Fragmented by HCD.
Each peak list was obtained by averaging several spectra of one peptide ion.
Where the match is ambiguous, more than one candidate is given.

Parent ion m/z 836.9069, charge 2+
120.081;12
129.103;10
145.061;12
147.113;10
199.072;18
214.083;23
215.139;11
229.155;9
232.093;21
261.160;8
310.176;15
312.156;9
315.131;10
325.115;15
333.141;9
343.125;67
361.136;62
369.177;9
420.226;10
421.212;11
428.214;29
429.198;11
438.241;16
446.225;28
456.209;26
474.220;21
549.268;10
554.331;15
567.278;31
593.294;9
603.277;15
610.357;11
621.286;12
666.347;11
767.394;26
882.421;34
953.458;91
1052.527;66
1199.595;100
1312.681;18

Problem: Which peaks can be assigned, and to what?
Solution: y1 = 147.113, y2 = 310.176, y4 = 567.278, y5 = 666.347, y6 = 767.394, y7 = 882.421, y8 = 953.458, y9 = 1052.527, y10 = 1199.595, y11 = 1312.681, b2 = 145.061, b3 = 232.093, b4 = 361.136, b5 = 474.220, b6 = 621.286, y1-18 = 129.103, y3-18 = 420.226, y3-17 = 421.212, y4-18 = 549.268, b3-18 = 214.083, b4-18 = 343.125, b5-18 = 456.209, b6-18 = 603.277, a4 = 333.141, a5 = 446.225, a6 = 593.294, internal-IF = 261.160, Imm-F = 120.081

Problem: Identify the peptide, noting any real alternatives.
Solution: SGSEIFVADTVEQYK
How sure: confident, 99%
Other candidates: -

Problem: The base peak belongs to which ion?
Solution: m/z 1199.595 is labelled y10, which refers to the last 10 residues (FVADTVEQYK), charge 1+.

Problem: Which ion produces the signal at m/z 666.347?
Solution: The peak at m/z 666.347 belongs to y5, i.e. the last 5 residues (VEQYK), charge 1+.

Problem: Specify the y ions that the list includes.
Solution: y1, y2, y4, y5, y6, y7, y8, y9, y10 and y11.

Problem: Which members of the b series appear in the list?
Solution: b2, b3, b4, b5 and b6.